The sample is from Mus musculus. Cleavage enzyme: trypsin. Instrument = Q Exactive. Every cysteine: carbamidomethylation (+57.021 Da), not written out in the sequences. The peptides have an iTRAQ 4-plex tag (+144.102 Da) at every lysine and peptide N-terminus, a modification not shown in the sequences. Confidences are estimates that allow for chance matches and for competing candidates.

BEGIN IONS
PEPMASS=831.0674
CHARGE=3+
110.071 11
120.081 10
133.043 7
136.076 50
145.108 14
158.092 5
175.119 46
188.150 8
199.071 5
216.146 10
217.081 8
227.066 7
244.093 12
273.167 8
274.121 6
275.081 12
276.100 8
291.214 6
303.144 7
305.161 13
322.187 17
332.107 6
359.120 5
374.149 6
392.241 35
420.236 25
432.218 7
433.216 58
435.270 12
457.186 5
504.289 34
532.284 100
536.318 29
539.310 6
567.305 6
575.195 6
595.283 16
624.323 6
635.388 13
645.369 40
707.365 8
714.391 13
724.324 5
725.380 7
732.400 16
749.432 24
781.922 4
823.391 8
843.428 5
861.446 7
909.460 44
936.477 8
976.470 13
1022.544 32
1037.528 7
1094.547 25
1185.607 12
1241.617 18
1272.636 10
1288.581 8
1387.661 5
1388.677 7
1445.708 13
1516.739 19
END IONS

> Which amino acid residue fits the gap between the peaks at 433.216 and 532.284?
The distance between the peaks is 99.068, which fits the residue mass of valine (V), 99.068.

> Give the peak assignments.
Imm-F = 120.081, Imm-C(cam) = 133.043, Imm-Y = 136.076, intact tag = 145.108, y1-NH3 = 158.092, y1 = 175.119, int(SE-H2O) = 199.071, int(SE) = 217.081, int(DQ) = 244.093, int(LC) = 274.121, int(CN) = 275.081, y2-NH3 = 305.161, y2 = 322.187, int(SED) = 332.107, int(DQD) = 359.120, int(CNV) = 374.149, b3 = 433.216, y3 = 435.270, a4 = 504.289, b4 = 532.284, y4 = 536.318, y5 = 635.388, b5 = 645.369, b6-H2O = 714.391, b6 = 732.400, y6 = 749.432, b7-H2O = 843.428, b7 = 861.446, y7 = 909.460, b8 = 976.470, y8 = 1022.544, y9 = 1185.607, y10 = 1272.636, b11-H2O = 1288.581, y11 = 1387.661

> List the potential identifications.
SSNVLSEDQDSYLCNVTLFR (99%)

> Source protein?
V-type proton ATPase subunit C 1 (Atp6v1c1, Q9Z1G3), residues 212 to 231.

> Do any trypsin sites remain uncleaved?
None were missed.